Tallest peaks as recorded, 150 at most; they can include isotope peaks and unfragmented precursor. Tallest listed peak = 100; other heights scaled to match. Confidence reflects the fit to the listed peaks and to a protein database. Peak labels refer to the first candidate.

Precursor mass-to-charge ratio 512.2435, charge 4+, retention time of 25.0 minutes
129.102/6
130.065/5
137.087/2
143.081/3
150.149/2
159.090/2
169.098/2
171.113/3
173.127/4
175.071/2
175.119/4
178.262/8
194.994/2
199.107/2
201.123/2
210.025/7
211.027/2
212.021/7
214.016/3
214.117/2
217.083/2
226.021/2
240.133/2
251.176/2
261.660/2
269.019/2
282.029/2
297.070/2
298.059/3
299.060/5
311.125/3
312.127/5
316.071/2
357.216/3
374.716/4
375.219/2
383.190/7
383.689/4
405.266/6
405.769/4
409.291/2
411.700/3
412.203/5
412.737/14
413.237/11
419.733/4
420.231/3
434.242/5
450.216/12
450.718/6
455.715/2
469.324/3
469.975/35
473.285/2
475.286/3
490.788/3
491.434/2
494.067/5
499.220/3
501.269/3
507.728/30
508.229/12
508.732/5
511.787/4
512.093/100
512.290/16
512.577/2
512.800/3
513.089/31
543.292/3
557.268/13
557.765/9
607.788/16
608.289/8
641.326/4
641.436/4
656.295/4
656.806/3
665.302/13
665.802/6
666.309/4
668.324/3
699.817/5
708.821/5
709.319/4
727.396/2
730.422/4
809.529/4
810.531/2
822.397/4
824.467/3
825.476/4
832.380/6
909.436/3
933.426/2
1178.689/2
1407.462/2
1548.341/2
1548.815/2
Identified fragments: 159.09: imm(W), 175.12: y1, 357.22: b3, 450.22: y7^2+, 450.72: y7^2+ iso1, 499.22: y8-NH3^2+, 501.27: y4-H2O, 507.73: y8^2+, 508.23: y8^2+ iso1, 508.73: y8^2+ iso2, 543.29: b4, 557.27: y9^2+, 557.77: y9^2+ iso1, 607.79: y10^2+, 608.29: y10^2+ iso1, 656.30: y11-H2O^2+, 665.30: y11^2+, 665.80: y11^2+ iso1, 666.31: y11^2+ iso2, 699.82: y12-H2O^2+, 708.82: y12^2+, 709.32: y12^2+ iso1, 832.38: b7, 933.43: b8
Putative IDs:
1. KVEWSSDTVDNEHMGRR (0.99)
Chemical formula: C84H132N28O30S | Calculated mass: 2044.9385 Da | Precursor mass error: +3.1 ppm | Intensity explained: 29% | Bond coverage: 9 of 16 | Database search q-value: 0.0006 | Organism: Mus musculus | Observed mass: 2044.945 Da

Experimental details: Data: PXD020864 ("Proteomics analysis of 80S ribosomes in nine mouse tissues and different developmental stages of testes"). The sample was prepared from Mus musculus. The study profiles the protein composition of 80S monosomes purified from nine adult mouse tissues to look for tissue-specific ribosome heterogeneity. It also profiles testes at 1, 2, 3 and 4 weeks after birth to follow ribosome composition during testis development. Sample details: material: brain; time: adult; extract: 80S ribosome (monosome) proteins. Protease for the digest: trypsin. Run on Orbitrap Fusion Lumos, fragmented with HCD.